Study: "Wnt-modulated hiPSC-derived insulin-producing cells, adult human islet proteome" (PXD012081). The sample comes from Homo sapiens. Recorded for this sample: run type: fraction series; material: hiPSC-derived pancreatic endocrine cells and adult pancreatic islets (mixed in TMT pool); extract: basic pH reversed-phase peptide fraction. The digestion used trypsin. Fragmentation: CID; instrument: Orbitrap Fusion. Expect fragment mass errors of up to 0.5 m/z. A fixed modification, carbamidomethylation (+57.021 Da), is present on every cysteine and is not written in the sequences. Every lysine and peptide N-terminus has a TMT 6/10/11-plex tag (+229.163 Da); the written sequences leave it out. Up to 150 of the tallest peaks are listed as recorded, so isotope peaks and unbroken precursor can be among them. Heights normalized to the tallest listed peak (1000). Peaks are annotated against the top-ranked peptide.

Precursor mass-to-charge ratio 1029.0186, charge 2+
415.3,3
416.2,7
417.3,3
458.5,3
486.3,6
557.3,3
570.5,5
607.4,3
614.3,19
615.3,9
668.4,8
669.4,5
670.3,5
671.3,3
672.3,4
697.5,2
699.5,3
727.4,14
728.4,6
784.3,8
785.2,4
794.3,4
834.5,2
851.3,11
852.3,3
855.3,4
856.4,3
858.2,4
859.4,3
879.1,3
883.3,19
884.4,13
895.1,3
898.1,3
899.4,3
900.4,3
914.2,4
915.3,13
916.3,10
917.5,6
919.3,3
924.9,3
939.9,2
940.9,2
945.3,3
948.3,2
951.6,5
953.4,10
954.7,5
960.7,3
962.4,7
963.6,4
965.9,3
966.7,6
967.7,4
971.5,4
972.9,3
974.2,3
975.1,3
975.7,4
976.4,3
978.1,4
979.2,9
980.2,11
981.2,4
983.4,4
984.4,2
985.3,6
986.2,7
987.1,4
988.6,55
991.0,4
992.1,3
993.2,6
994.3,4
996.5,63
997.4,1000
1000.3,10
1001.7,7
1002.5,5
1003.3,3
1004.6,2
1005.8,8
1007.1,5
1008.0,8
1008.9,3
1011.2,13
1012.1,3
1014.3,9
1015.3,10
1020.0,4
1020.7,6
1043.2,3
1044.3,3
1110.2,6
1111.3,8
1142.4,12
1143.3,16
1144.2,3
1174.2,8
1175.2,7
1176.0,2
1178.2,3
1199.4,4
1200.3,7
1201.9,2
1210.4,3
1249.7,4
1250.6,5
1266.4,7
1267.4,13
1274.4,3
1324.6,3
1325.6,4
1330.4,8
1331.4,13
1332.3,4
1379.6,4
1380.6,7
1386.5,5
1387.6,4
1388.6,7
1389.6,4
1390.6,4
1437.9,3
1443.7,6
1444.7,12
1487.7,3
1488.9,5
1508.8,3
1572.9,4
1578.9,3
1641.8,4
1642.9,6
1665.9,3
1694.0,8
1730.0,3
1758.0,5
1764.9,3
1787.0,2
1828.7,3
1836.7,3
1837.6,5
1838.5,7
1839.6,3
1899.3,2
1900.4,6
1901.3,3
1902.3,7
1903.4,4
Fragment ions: b9-H2O at 996.5; b9-NH3 at 997.4
Peptide matches:
1. AGGAQLGVMQGPMGPM(+15.99)GPR [35%]
2. AGGAQLGVMQGPM(+15.99)GPMGPR [25%]
3. something unlisted [40%]
The doubt is over which residue is modified.